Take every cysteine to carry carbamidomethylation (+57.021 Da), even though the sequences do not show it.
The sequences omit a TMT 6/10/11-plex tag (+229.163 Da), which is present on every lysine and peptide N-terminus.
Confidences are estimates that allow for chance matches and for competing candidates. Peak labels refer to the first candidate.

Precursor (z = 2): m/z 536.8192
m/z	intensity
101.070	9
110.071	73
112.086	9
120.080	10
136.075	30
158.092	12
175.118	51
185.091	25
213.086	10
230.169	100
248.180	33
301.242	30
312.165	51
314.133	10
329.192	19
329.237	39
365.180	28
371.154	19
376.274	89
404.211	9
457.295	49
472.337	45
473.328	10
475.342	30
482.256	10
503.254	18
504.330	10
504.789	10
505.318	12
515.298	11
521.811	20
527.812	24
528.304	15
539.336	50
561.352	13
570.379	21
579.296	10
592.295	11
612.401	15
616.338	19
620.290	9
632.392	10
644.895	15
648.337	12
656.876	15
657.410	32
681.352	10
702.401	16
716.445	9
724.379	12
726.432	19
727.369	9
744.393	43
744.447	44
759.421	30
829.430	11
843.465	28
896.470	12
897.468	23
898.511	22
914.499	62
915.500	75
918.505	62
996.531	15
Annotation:
- 175.12: y1+ +R
- 329.19: y3+ +PG
- 503.25: y5+ +SS
- 616.34: y6+ +L
- 744.39: y7+ +Q
- 329.24: b1+ +V
- 457.30: b2+ +Q
- 570.38: b3+ +L
- 657.41: b4+ +S
- 744.45: b5+ +S
- 898.51: b7+ +PG
- 158.09: y1-NH3+
- 312.17: y3-NH3+
- 727.37: y7-NH3+
- 726.43: b5-H2O+
- 301.24: a1+
- 716.45: a5+
- 527.81: precursor-H2O++
- 528.30: precursor-NH3++
- 101.07: Q immonium
- 112.09: R-NH3 immonium
- 230.17: intact tag
Best hit: VQLSSPGR
Certainty: 99%
Elemental formula: C43[13C]4H82N13[15N]O14
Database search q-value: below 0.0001
From protein: Glycoside hydrolase family 38 central domain-containing protein (MAN2C1, A0ABI7ZX74)
Position in protein: 487-494
Organism: Felis catus
Neutral mass: 1071.624 Da

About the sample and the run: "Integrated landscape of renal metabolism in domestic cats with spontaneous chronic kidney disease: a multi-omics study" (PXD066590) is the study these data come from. The sample under study is from Felis catus. Experimental condition: material: kidney cortex. Peptides were produced with trypsin as the protease. The instrument used was Orbitrap Fusion Lumos.